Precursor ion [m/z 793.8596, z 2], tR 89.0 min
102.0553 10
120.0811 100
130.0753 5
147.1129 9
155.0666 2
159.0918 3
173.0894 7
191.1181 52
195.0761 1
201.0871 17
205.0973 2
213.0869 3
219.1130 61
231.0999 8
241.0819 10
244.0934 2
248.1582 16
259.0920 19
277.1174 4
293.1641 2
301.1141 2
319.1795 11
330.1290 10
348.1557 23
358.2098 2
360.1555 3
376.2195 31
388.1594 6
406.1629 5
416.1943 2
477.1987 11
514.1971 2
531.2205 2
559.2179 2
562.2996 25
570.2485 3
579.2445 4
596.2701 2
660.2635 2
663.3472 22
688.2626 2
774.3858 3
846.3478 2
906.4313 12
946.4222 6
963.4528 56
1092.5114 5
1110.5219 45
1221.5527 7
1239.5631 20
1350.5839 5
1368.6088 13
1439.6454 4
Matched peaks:
147.1129,y1 +K
248.1582,y2 +T
376.2195,y4 +GA
562.2996,y5 +W
663.3472,y6 +T
906.4313,y8 +NE
963.4528,y9 +G
1110.5219,y10 +F
1239.5631,y11 +E
1368.6088,y12 +E
1439.6454,y13 +A
219.1130,b2 +FA
348.1557,b3 +E
477.1987,b4 +E
358.2098,y4-18
774.3858,y7-18
946.4222,y9-17
1092.5114,y10-18
1221.5527,y11-18
191.1181,a2
201.0871,internal AE
205.0973,internal FG
213.0869,internal ET-18
231.0999,internal ET
241.0819,internal EE-18
244.0934,internal NE
259.0920,internal EE
277.1174,internal EF
301.1141,internal GNE
330.1290,internal AEE
406.1629,internal EEF
416.1943,internal TWGA
531.2205,internal NETW
102.0553,E immonium
120.0811,F immonium
159.0918,W immonium
Peptide: FAEEFGNETWGATK, probability 99%
Elemental formula: C72H99N17O24; Calculated monoisotopic mass: 1585.7049 Da; Precursor error: -0.2 ppm; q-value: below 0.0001; Residues the ladder does not order: N7-E8, G11-A12

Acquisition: The specimen is from Gallus gallus. Conditions of this sample: strain: specific-pathogen-free White Leghorn; material: spleen; time: 4 days post-infection. Digested with trypsin. For these measurements the instrument was Q Exactive.